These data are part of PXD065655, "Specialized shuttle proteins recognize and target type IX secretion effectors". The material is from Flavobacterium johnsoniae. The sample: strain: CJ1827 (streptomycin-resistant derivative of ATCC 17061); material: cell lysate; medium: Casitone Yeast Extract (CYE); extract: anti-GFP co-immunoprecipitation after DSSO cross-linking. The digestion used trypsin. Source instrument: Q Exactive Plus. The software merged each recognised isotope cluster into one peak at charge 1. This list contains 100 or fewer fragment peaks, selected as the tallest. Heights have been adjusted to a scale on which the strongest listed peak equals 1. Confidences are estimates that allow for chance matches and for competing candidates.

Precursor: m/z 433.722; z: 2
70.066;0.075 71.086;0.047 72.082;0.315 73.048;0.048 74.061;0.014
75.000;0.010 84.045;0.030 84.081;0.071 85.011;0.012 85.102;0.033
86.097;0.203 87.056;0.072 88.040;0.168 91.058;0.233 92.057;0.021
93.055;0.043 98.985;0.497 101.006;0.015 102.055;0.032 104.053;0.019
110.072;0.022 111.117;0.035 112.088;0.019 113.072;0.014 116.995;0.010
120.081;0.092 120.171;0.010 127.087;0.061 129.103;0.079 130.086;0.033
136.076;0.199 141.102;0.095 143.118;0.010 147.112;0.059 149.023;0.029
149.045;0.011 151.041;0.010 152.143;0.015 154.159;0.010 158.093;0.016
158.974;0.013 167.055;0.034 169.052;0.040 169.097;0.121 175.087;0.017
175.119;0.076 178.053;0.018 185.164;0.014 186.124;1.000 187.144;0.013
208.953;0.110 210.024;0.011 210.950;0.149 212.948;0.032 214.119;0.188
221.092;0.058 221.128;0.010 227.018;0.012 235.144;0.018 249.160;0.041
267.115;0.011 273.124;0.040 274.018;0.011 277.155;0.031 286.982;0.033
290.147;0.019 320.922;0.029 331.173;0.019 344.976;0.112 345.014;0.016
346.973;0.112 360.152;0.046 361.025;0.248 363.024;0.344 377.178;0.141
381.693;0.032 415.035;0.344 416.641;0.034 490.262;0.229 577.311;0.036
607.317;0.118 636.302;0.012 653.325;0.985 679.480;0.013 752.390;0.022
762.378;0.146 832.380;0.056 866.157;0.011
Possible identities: {"NVYSDLR": 0.65, "something else": 0.35}
Measured neutral mass: 865.429 Da
Marked peaks:
72.082 → immonium V
86.097 → immonium L/I
87.056 → a1
88.040 → immonium D
112.088 → immonium R-NH3
136.076 → immonium Y
158.093 → y1-NH3
175.119 → y1
186.124 → a2
214.119 → b2
360.152 → b3-NH3
377.178 → b3
490.262 → y4
636.302 → y5-NH3
653.325 → y5
752.390 → y6